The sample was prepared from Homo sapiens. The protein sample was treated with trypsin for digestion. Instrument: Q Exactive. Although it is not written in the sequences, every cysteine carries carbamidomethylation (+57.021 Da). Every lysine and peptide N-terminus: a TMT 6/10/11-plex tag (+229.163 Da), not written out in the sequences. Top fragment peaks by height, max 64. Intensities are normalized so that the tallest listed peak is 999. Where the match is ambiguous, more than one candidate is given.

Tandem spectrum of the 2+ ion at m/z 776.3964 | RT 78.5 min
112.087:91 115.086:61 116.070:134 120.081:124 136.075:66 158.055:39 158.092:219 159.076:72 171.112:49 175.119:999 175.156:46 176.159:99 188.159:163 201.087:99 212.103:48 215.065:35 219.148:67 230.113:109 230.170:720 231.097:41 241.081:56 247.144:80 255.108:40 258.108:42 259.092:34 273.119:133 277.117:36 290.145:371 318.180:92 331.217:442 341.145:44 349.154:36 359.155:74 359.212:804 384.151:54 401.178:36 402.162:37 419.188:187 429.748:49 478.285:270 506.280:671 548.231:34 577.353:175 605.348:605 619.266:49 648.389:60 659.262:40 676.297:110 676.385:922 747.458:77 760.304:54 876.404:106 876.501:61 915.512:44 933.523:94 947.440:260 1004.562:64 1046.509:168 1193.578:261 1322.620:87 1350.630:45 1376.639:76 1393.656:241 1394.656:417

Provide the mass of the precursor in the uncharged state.
(m/z − 1.00728) × 2 = 1550.778 Da.

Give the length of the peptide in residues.
12 residues in total.

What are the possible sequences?
EFVAVTGAEEDR
Conf.: confident

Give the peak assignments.
immonium R-NH3 112.087; immonium F 120.081; y(1)-NH3 158.092; int TG 159.076; int VA 171.112; y(1) 175.119; int AE 201.087; int TGA-H2O 212.103; int FV-CO 219.148; int TGA 230.113; intact tag 230.170; int EE-CO 231.097; int EE-H2O 241.081; int FV 247.144; int GAE 258.108; int EE 259.092; y(2)-NH3 273.119; y(2) 290.145; int FVA 318.180; a(1) 331.217; int TGAE 359.155; b(1) 359.212; y(3)-H2O 401.178; y(3)-NH3 402.162; y(3) 419.188; a(2) 478.285; b(2) 506.280; y(4) 548.231; a(3) 577.353; b(3) 605.348; y(5) 619.266; a(4) 648.389; y(6)-NH3 659.262; b(4) 676.385; y(7)-NH3 760.304; y(8) 876.404; b(6) 876.501; b(7)-H2O 915.512; b(7) 933.523; y(9) 947.440; b(8) 1004.562; y(10) 1046.509; y(11) 1193.578

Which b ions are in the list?
b1, b2, b3, b4, b6, b7 and b8.

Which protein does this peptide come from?
NSFL1 cofactor p47 (NSFL1C, Q9UNZ2), residues 11 to 22.

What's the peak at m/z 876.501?
Assignment for m/z 876.501: b(6), i.e. the first 6 residues (EFVAVT), charge 1+.

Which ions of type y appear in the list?
y1, y2, y3, y4, y5, y8, y9, y10 and y11.